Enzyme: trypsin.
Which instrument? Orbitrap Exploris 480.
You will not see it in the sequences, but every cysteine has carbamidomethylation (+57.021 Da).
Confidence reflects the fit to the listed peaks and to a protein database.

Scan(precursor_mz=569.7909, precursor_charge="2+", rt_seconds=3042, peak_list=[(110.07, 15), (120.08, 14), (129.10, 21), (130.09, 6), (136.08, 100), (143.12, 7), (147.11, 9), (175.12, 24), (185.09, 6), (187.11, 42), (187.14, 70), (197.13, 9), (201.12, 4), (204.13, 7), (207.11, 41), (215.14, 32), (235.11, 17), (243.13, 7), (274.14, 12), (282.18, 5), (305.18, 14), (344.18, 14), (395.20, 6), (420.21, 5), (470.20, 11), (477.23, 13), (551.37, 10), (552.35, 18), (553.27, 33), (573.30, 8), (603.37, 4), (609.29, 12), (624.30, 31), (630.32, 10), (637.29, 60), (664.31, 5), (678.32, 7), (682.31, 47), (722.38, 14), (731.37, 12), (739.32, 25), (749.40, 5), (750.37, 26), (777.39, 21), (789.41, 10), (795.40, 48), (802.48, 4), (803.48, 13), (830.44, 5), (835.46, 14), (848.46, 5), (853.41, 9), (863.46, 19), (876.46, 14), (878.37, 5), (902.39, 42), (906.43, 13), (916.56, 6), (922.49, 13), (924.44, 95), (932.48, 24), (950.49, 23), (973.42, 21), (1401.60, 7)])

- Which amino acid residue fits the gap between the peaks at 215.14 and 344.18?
  Between the peaks lies a gap of 129.04, matching glutamate (E), for which the residue mass is 129.04.

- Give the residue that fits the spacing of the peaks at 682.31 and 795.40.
  Observed 113.09, residue mass 113.08, matched to leucine or isoleucine (L/I).

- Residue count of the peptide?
  Peptide length = 10 residues.

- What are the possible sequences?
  {"TLEIEGTGYR": "99%"}

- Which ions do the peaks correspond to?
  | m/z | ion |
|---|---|
| 136.08 | Imm-Y |
| 924.44 | y8 |
| 187.14 | a2 |
| 795.40 | y7 |
| 682.31 | y6 |
| 553.27 | y5 |
| 215.14 | b2 |
| 175.12 | y1 |
| 777.39 | y7-H2O |
| 344.18 | b3 |
| 906.43 | y8-H2O |
| 197.13 | b2-H2O |
| 243.13 | LE internal |
| 395.20 | y3 |
| 664.31 | y6-H2O |
Further peaks fit a co-eluting peptide: YAYDFGDTGK (2+), giving y1 147.11, y2 204.13, b2 235.11, y3 305.18, y4 420.21, y5 477.23, y6 624.30, y7 739.32, y8 902.39, y9 973.42